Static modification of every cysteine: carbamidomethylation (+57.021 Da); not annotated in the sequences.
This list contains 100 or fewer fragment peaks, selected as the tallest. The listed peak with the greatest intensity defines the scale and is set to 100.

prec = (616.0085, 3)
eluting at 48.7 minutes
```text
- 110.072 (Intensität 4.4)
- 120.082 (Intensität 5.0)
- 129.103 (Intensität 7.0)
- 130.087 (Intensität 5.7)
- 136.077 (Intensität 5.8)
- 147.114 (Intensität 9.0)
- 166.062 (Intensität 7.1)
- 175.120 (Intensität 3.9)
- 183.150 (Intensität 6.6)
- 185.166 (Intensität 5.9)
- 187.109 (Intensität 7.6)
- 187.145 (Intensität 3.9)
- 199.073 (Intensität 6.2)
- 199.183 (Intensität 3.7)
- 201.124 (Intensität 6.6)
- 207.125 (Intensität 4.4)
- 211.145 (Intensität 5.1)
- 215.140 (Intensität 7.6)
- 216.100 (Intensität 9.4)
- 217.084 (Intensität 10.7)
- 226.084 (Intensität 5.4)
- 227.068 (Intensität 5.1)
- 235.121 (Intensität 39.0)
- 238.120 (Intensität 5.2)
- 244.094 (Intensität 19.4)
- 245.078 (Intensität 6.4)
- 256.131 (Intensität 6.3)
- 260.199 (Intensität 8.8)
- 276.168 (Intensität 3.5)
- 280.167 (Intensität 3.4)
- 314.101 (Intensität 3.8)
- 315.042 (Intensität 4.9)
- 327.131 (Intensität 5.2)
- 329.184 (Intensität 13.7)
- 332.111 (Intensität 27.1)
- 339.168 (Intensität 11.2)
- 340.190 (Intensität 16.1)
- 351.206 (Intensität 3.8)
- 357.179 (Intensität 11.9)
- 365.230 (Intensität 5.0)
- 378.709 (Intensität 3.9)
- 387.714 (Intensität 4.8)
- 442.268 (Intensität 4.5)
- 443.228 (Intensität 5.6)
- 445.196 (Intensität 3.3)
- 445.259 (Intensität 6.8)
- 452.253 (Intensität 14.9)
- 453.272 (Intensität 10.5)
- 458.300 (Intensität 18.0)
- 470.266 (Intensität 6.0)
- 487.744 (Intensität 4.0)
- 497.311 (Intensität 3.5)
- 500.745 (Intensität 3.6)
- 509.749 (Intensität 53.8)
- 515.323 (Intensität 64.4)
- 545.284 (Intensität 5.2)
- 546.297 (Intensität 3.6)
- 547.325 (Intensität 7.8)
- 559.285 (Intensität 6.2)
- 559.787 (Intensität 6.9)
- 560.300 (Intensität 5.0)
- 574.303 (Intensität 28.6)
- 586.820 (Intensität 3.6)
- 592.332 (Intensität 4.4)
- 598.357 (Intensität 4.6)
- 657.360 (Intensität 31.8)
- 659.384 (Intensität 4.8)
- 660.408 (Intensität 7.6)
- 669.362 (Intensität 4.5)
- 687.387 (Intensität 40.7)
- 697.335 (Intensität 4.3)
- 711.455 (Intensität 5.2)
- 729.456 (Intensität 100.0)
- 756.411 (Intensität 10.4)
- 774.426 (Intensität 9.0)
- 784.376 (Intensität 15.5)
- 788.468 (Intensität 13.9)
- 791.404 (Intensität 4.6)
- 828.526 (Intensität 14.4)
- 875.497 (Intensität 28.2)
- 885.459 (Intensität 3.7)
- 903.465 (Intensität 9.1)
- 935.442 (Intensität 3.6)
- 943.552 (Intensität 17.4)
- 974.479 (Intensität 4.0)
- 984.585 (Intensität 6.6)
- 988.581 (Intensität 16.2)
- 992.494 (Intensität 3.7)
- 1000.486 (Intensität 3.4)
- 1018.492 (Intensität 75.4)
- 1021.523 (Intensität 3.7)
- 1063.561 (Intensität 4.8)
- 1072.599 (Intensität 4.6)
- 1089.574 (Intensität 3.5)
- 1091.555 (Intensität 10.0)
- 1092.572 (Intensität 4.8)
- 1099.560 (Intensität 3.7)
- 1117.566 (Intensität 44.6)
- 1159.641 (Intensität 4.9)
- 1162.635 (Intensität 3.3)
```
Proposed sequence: PHPIEISEDVITGPTIK 99%
Mods: none | Matched intensity: 68% | Cleavages seen: 12 of 16 | Protein: Natural cytotoxicity triggering receptor 3 ligand 1 (NCR3LG1, Q68D85) | Taxon: Homo sapiens | Observed mass: 1845.004 Da
Peak identities: 147.11: y1 +K, 260.20: y2 +I, 458.30: y4 +PT, 515.32: y5 +G, 729.46: y7 +IT, 365.23: y7(2+), 828.53: y8 +V, 943.55: y9 +D, 1072.60: y10 +E, 235.12: b2 +PH, 445.26: b4 +PI, 574.30: b5 +E, 687.39: b6 +I, 774.43: b7 +S, 387.71: b7(2+), 903.47: b8 +E, 1018.49: b9 +D, 509.75: b9(2+), 1117.57: b10 +V, 559.29: b10(2+), 129.10: y1-H2O, 130.09: y1-NH3, 497.31: y5-H2O, 598.36: y6-H2O, 756.41: b7-H2O, 378.71: b7-H2O(2+), 885.46: b8-H2O, 443.23: b8-H2O(2+), 1000.49: b9-H2O, 500.75: b9-H2O(2+), 1099.56: b10-H2O, 207.13: a2, 183.15: PI-CO internal, 187.15: IT-CO internal, 199.07: SE-H2O internal, 201.12: IS internal, 211.15: PI internal, 215.14: IT internal, 217.08: SE internal, 227.07: ED-H2O internal, 238.12: TGP-H2O internal, 245.08: ED internal, 256.13: TGP internal, 314.10: SED-H2O internal, 332.11: SED internal, 340.19: PIE internal, 357.18: TGPT internal, 445.20: ISED internal, 453.27: PIEI internal, 110.07: imm. H, 559.79: b10(2+)+i

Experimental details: Species: Homo sapiens. MS/MS fragmentation: HCD.